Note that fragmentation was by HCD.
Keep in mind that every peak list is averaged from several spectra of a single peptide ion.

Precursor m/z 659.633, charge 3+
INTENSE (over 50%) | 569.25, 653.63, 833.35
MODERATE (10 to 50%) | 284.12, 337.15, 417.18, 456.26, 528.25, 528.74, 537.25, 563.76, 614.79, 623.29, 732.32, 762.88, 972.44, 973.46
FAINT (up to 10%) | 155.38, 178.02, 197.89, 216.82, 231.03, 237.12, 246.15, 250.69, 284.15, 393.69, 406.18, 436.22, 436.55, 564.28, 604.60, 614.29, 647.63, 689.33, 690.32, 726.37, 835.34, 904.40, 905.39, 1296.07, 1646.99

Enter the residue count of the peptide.
Residue count: 17.

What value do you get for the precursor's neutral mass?
1975.877 Da, the result of (m/z minus 1.00728) times 3.

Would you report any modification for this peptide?
Yes, it is modified: carbamidomethylation on C15.

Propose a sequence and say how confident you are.
KVTNMDPADTATYYC(cam)AR (firm, 99%)

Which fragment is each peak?
y2 (246.15), DPA internal (284.12), b7^2 (393.69), y3 (406.18), y6^2 (417.18), b10-18^2 (528.25), b10-17^2 (528.74), b10^2 (537.25), b11-18^2 (563.76), b11-18^2 M+1 (564.28), y4 (569.25), b12-18^2 (614.29), b12-17^2 (614.79), b12^2 (623.29), parent-18^3 (653.63), b6 (689.33), y5 (732.32), y6 (833.35), y7 (904.40), y7 M+1 (905.39), b9 (972.44)

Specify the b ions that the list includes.
b6, b7, b9, b10 and b12.